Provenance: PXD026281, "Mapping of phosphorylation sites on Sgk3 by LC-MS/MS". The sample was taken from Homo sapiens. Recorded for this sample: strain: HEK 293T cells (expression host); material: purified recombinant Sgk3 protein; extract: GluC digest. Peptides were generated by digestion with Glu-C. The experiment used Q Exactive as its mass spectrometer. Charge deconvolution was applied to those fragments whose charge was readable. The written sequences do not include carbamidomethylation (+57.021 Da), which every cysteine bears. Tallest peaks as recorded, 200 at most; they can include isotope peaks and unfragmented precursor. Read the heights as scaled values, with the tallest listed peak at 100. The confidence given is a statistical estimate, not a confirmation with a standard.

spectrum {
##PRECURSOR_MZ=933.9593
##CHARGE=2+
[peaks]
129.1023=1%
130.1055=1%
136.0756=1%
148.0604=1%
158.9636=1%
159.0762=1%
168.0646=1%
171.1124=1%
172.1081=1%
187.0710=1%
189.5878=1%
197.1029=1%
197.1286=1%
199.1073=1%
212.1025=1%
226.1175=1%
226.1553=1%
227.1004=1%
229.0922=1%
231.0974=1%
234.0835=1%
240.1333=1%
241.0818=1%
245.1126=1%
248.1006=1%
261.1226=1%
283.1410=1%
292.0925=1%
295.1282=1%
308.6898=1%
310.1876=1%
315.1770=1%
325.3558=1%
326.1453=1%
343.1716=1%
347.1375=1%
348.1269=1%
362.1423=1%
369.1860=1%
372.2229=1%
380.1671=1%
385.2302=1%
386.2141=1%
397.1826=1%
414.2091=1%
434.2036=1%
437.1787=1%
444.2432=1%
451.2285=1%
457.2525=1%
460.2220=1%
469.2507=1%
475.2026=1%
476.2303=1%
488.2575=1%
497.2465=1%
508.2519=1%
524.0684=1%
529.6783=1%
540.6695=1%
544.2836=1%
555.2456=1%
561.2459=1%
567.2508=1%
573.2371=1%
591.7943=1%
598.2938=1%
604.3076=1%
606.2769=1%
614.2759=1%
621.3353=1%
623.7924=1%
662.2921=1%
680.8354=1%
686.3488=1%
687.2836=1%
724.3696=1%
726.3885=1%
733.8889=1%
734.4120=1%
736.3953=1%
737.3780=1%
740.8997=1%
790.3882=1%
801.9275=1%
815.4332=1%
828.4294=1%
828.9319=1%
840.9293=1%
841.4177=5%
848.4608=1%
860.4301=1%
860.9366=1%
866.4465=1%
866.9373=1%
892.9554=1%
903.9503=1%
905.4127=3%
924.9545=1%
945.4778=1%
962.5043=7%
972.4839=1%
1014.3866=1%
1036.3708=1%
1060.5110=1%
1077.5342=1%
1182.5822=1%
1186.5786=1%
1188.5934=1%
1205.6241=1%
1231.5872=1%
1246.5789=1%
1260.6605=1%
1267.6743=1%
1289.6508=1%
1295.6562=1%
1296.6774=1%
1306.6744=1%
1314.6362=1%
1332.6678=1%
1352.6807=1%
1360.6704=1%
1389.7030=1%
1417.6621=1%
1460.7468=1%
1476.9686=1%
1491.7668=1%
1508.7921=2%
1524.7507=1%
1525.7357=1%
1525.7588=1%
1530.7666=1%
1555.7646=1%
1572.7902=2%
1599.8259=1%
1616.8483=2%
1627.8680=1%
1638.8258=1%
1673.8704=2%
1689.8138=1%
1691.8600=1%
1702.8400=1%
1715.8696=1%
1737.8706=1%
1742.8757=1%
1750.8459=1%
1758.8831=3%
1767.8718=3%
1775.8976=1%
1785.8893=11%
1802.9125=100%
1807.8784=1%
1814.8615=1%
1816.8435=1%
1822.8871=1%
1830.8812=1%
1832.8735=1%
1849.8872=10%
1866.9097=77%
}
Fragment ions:
* 148.0604 = y1
* 295.1282 = y2
* 451.2285 = y3
* 508.2519 = y4
* 621.3353 = y5
* 734.4120 = y6
* 848.4608 = y7
* 962.5043 = y8
* 1077.5342 = y9
* 1205.6241 = y10
* 1306.6744 = y11
* 1524.7507 = y13
* 840.9293 = y14²⁺
* 187.0710 = b2
* 343.1716 = b3
* 414.2091 = b4
* 561.2459 = b5
* 662.2921 = b6
* 790.3882 = b7
* 905.4127 = b8
* 567.2508 = b10²⁺
* 1246.5789 = b11
* 623.7924 = b11²⁺
* 1572.7902 = b14
* 860.4301 = b15²⁺
* 434.2036 = y3-NH3
* 604.3076 = y5-NH3
* 945.4778 = y8-NH3
* 1060.5110 = y9-NH3
* 1188.5934 = y10-NH3
* 1289.6508 = y11-NH3
* 1389.7030 = y12-CH4SO
* 1460.7468 = y13-CH4SO
* 1616.8483 = y14-CH4SO
* 326.1453 = b3-NH3
* 397.1826 = b4-NH3
* 497.2465 = b5-CH4SO
* 598.2938 = b6-CH4SO
* 726.3885 = b7-CH4SO
* 841.4177 = b8-CH4SO
* 1182.5822 = b11-CH4SO
* 1508.7921 = b14-CH4SO
* 1555.7646 = b14-NH3
* 1702.8400 = b15-NH3
* 159.0762 = a2
* 315.1770 = a3
* 386.2141 = a4
* 924.9545 = precursor-H2O²⁺
* 1866.9097 = precursor
* 860.9366 = b15²⁺ M+1
Peptide call: GERAM(ox)TKDNNLLGRFE, probability 60%